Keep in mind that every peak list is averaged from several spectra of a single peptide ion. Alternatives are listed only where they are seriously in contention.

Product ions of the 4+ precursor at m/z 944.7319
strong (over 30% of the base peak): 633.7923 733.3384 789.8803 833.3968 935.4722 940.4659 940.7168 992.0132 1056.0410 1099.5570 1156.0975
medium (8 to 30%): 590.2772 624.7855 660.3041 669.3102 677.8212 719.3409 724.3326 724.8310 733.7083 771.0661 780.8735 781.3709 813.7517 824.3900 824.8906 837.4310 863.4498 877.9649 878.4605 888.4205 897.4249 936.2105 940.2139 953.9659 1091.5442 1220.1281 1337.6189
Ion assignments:
1099.5570	y9
877.9649	y15++
935.4722	y16++ +D
992.0132	y17++ +I
1056.0410	y18++ +Q
1156.0975	y20++ +LS
771.0661	y20+++
1220.1281	y21++ +Q
813.7517	y21+++
837.4310	y22+++ +A
863.4498	b7
590.2772	b10++ +SDN
633.7923	b11++ +S
1337.6189	b12 +A
669.3102	b12++
733.3384	b13++ +Q
789.8803	b14++ +L
833.3968	b15++ +S
897.4249	b16++ +Q
953.9659	b17++ +I
624.7855	b11-H2O++
660.3041	b12-H2O++
724.3326	b13-H2O++
724.8310	b13-NH3++
780.8735	b14-H2O++
781.3709	b14-NH3++
824.3900	b15-H2O++
888.4205	b16-H2O++
940.2139	parent-H2O++++
940.4659	parent-NH3++++
824.8906	b15-H2O++ isotope
878.4605	y15++ isotope
940.7168	parent-NH3++++ isotope
Top candidate: ELLLHQESDNSAQLSQIDTEQLLAHLVETEMIK
Probability correct: 90%
Chemical formula: C162H267N43O58S | Calculated mass: 3774.8986 Da | Share of listed intensity explained: 95% | Bonds covered: 11 of 32

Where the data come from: Species of origin: Zea mays. The data were collected using CID fragmentation.